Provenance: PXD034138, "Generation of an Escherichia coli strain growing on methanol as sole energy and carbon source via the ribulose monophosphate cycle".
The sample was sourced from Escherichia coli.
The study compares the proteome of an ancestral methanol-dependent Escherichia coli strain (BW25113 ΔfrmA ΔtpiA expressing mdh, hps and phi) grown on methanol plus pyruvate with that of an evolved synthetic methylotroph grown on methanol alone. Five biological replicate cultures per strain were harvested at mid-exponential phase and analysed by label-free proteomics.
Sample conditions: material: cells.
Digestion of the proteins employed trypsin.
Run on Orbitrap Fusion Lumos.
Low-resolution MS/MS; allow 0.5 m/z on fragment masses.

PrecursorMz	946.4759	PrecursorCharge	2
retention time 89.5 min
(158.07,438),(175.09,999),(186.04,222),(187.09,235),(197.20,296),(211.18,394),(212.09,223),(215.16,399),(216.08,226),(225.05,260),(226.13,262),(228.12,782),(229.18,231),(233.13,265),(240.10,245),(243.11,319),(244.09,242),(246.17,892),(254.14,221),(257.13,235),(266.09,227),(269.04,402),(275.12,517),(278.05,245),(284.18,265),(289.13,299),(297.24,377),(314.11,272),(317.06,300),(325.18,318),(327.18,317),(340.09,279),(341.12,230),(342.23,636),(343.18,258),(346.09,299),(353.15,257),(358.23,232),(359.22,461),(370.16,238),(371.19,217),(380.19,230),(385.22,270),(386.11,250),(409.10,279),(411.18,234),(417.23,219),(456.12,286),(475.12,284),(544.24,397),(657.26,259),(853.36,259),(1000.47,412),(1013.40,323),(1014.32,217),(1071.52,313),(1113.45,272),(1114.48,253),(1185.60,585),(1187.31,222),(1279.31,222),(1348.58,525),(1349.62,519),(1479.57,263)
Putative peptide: VQNAMYNASQQLQQIR
Match confidence: near certain
Modifications: none
Formula: C79H130N26O26S
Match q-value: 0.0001
Protein match: Mechanosensitive channel MscK (mscK, P77338)
Residues: 168-183
Taxon: Escherichia coli
Measured neutral mass: 1890.937 Da
What each peak is: 175.09 = y1 | 228.12 = b2 | 342.23 = b3 | 1185.60 = y10 | 1348.58 = y11 or b12 | 158.07 = y1-NH3 | 1000.47 = y8 | 544.24 = y4 or b5 | 325.18 = b3-NH3 | 1071.52 = y9 | 314.11 = a3 | 385.22 = a4 | 1479.57 = y12 | 657.26 = y5